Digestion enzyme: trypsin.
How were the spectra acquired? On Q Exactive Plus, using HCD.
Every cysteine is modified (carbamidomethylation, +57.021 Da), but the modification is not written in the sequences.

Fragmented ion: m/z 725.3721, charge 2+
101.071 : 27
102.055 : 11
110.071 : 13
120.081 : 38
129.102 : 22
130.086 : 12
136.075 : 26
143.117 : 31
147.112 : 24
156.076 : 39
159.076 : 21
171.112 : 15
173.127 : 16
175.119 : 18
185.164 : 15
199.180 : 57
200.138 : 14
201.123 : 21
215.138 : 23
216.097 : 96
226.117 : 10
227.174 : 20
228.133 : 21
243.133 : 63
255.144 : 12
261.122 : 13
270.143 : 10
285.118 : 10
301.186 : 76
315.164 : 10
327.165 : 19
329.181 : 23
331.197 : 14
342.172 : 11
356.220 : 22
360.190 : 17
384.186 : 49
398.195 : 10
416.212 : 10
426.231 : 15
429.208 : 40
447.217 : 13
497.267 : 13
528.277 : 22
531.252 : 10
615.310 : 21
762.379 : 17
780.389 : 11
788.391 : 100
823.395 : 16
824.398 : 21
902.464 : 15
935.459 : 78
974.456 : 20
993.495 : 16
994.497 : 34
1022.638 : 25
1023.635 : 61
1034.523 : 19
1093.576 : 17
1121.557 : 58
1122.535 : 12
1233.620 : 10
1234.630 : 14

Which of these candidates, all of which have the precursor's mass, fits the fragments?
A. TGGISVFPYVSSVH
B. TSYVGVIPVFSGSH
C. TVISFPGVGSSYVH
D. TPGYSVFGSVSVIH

Candidate A.

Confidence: 0.99
Marked peaks: 110.071: imm H | 120.081: imm F | 136.075: imm Y | 156.076: y1+ | 159.076: b2+ | 216.097: b3+ | 228.133: int(GGI) | 255.144: y2+ | 301.186: a4+ | 315.164: int(GGIS) | 329.181: b4+ | 342.172: y3+ | 360.190: int(PYV) | 416.212: b5+ | 429.208: y4+ | 497.267: b6-H2O+ | 528.277: y5+ | 788.391: y7+ | 935.459: y8+ | 1034.523: y9+ | 1121.557: y10+